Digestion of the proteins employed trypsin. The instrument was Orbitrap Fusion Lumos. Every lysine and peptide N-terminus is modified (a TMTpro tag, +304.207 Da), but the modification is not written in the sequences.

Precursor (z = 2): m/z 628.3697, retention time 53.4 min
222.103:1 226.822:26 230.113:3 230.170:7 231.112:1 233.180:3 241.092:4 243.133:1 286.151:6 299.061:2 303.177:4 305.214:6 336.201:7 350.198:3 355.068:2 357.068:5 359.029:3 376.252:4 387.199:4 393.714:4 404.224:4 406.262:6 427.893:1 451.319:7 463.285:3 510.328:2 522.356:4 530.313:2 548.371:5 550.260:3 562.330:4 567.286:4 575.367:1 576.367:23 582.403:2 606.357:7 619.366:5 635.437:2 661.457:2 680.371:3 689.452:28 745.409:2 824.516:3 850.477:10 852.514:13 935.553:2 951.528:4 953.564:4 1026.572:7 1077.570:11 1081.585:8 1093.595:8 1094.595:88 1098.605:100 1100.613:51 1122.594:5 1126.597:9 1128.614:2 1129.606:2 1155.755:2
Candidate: TGLLYTQR
Assignment confidence: 85%
Other candidates: none of these [15%]
Formula: C50[13C]7H95N13[15N]2O16 | Mass error: -0.7 ppm | Order not fixed by the main ion series: Q7-R8
Ion assignments:
- 286.151: y2-NH3
- 303.177: y2
- 305.214: cleaved tag
- 387.199: y3-NH3
- 404.224: y3
- 406.262: b1
- 463.285: b2
- 548.371: a3
- 550.260: y4-NH3
- 567.286: y4
- 576.367: b3
- 619.366: precursor-H2O^2
- 661.457: a4
- 680.371: y5
- 689.452: b4
- 824.516: a5
- 850.477: y7
- 852.514: b5
- 935.553: b6-H2O
- 953.564: b6